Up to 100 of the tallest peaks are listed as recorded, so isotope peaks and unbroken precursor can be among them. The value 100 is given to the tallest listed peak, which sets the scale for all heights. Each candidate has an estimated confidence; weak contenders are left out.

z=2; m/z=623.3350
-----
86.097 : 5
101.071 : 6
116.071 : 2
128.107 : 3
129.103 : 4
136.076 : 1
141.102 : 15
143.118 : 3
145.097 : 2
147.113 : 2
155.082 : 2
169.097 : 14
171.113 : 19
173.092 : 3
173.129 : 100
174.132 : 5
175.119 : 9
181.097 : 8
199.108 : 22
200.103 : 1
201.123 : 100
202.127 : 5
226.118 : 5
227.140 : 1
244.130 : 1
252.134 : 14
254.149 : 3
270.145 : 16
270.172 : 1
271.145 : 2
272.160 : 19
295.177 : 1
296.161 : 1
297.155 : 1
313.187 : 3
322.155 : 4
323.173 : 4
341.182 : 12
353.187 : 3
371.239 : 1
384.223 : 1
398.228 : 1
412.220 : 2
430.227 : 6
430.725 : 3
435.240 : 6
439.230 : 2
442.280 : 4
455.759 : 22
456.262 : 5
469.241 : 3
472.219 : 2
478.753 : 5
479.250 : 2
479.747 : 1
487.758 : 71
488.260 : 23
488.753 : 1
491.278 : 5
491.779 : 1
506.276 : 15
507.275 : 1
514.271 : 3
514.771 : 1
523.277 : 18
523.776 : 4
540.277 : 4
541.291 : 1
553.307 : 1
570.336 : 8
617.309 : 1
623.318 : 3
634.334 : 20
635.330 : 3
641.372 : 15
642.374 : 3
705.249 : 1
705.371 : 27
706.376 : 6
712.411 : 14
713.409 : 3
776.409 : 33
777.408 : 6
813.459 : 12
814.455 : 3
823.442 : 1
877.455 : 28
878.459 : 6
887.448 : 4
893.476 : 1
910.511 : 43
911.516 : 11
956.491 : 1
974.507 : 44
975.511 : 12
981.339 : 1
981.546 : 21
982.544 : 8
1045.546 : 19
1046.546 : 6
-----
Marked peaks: 175.12 = y1, 322.16 = y2, 435.24 = y3, 506.28 = y4, 634.33 = y5, 705.37 = y6, 353.19 = y6++, 776.41 = y7, 877.46 = y8, 439.23 = y8++, 974.51 = y9, 487.76 = y9++, 1045.55 = y10, 523.28 = y10++, 201.12 = b2, 272.16 = b3, 371.24 = y3-CH4SO, 442.28 = y4-CH4SO, 570.34 = y5-CH4SO, 617.31 = y5-NH3, 641.37 = y6-CH4SO, 712.41 = y7-CH4SO, 813.46 = y8-CH4SO, 430.23 = y8-H2O++, 910.51 = y9-CH4SO, 956.49 = y9-H2O, 455.76 = y9-CH4SO++, 478.75 = y9-H2O++, 981.55 = y10-CH4SO, 491.28 = y10-CH4SO++, 514.27 = y10-H2O++, 254.15 = b3-H2O, 173.13 = a2, 141.10 = int AP-CO, 143.12 = int VA-CO, 145.10 = int TA-CO, 155.08 = int TA-H2O, 169.10 = int AP, 171.11 = int VA, 173.09 = int TA, 181.10 = int PT-H2O, 199.11 = int PT, 200.10 = int AQ, 226.12 = int TAA-H2O, 244.13 = int TAA, 252.13 = int APT-H2O, 270.15 = int APT, 313.19 = int QAL, 341.18 = int APTA, 384.22 = int AQAL, 469.24 = int PTAAQ, 540.28 = int PTAAQA, 86.10 = imm L/I, 101.07 = imm Q, 174.13 = a2 M+1, 202.13 = b2 M+1, 271.15 = int APT M+1, 430.73 = y8-H2O++ M+1, 456.26 = y9-CH4SO++ M+1, 488.26 = y9++ M+1, 491.78 = y10-CH4SO++ M+1, 507.28 = y4 M+1, 514.77 = y10-H2O++ M+1, 523.78 = y10++ M+1, 642.37 = y6-CH4SO M+1, 706.38 = y6 M+1, 713.41 = y7-CH4SO M+1, 777.41 = y7 M+1, 814.46 = y8-CH4SO M+1, 878.46 = y8 M+1, 911.52 = y9-CH4SO M+1, 975.51 = y9 M+1, 982.54 = y10-CH4SO M+1, 1046.55 = y10 M+1
Peptide call: TVAPTAAQALM[+15.9949]R, probability 0.99
Modified residues: oxidation on M11; Share of listed intensity explained: 95%; Cleavages seen: 10 of 11; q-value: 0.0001; Source protein: Lipoprotein (MXAN_7039, Q1CWS1); Organism: Myxococcus xanthus; Precursor neutral mass: 1244.655 Da

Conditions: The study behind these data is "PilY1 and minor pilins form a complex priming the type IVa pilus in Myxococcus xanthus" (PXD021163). The sample was obtained from Myxococcus xanthus DK 1622. Proteins were proteolysed with trypsin. Measured on Q Exactive.